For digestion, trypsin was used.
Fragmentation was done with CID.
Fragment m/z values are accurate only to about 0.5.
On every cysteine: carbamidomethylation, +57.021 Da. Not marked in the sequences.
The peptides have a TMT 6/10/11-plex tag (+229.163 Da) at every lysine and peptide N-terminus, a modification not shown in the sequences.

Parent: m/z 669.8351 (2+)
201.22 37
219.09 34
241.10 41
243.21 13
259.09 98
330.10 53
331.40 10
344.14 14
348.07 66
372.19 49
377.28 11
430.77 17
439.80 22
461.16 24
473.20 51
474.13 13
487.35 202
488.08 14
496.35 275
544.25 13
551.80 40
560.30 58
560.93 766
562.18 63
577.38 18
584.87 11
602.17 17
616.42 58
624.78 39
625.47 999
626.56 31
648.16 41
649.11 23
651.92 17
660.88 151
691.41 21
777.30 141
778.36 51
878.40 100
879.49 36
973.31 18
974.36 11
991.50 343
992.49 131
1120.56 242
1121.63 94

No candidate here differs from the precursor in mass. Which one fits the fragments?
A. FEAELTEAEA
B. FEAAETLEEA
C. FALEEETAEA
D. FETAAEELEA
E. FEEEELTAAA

Chosen: B (FEAAETLEEA). Matched b and y ions per candidate: 4 for A, 12 for B, 6 for C, 6 for D and 1 for E.

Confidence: 0.99
Assignments: 219.09 [y2], 330.10 [y3-18], 348.07 [y3], 461.16 [y4], 544.25 [y5-18], 562.18 [y5], 648.16 [b4], 649.11 [b4 M+1], 660.88 [p-18^2], 777.30 [b5], 778.36 [b5 M+1], 878.40 [b6], 879.49 [b6 M+1], 991.50 [b7], 992.49 [b7 M+1], 1120.56 [b8], 1121.63 [b8 M+1]